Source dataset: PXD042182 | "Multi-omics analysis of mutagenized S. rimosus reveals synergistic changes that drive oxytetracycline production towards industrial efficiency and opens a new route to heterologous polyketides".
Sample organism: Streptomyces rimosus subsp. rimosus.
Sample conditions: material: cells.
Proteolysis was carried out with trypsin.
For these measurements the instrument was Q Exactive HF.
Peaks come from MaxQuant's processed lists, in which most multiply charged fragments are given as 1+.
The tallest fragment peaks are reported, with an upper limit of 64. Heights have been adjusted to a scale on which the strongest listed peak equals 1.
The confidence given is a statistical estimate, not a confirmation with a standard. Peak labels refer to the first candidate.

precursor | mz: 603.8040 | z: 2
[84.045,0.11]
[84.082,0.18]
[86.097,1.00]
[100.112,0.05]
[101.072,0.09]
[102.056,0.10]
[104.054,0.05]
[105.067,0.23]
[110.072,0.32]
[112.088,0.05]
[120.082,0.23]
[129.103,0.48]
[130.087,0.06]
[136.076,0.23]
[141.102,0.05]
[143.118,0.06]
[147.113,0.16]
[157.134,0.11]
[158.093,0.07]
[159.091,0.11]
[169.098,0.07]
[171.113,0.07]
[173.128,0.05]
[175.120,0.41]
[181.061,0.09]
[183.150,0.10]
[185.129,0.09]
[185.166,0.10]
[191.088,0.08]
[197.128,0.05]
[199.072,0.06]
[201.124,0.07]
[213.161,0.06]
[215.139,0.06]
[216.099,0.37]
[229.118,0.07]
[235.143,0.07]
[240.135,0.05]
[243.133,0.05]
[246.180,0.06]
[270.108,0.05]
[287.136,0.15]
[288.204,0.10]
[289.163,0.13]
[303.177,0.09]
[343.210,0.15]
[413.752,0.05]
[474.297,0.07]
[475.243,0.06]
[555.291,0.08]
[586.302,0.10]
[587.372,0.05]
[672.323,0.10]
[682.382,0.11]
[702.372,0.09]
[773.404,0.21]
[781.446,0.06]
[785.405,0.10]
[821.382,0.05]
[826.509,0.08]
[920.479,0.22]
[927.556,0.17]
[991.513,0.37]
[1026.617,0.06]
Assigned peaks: 175.120 -> y1 | 289.163 -> y2 | 475.243 -> y3 | 702.372 -> y5 | 773.404 -> y6 | 920.479 -> y7 | 991.513 -> y8 | 216.099 -> b2 | 287.136 -> b3 | 158.093 -> y1-NH3 | 199.072 -> b2-NH3 | 270.108 -> b3-NH3 | 84.045 -> Q-NH3 immonium | 86.097 -> L/I immonium | 101.072 -> Q immonium | 112.088 -> R-NH3 immonium | 120.082 -> F immonium | 159.091 -> W immonium
Best match: SQAFANLWNR (very strong)
Modifications: none
Chemical formula: C54H79N17O15
Theoretical neutral mass: 1205.5942 Da
Measured neutral mass: 1205.593 Da